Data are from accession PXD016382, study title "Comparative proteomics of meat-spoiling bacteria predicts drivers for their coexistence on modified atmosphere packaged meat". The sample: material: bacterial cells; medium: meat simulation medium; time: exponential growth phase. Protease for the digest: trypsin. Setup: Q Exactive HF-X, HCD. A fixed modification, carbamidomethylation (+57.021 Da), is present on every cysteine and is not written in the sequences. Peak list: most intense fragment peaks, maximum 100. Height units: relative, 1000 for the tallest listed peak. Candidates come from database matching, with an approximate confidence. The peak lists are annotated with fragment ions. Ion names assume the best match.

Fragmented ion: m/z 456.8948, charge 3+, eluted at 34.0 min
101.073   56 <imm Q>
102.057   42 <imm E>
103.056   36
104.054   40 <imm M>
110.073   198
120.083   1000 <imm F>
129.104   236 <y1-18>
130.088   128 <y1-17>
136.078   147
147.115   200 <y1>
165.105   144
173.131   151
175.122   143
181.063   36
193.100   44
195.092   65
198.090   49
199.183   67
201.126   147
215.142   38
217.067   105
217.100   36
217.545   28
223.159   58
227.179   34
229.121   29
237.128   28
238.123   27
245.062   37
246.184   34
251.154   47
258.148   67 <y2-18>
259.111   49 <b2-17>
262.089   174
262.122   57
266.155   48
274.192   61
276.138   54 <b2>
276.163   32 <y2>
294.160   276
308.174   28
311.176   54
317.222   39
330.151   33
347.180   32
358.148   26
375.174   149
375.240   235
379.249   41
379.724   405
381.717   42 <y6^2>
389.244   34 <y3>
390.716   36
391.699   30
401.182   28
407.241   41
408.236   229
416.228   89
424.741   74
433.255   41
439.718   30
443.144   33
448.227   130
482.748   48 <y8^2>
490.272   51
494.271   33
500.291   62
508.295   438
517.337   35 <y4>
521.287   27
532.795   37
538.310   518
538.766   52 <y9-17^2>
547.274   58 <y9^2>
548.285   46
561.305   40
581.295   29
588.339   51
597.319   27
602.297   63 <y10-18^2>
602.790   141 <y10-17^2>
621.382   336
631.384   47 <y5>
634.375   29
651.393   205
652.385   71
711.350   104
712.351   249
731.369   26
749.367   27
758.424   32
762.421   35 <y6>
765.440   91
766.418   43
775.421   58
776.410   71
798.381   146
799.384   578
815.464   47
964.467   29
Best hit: FQESDMNKIEK
Reliability: very high, 99%
Chemical formula: C58H93N15O21S; Theoretical neutral mass: 1367.6391 Da; Precursor mass error: +17.1 ppm; Bond coverage: 8 of 10; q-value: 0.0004; Protein match: Zinc ribbon domain-containing protein (RAK27_10300, A0AAW9JU52); Residues: 60-70; Taxon: Carnobacterium maltaromaticum; Observed mass: 1367.663 Da; Residues the ladder does not order: F1-Q2, S4-D5
Likely interfering peptide: M(+15.99)NIYTVR, charge 2, m/z 456.74; its peaks: 175.12 (y1); 262.09 (b2); 274.19 (y2); 375.17 (b3); 375.24 (y3); 651.39 (y5); 765.44 (y6)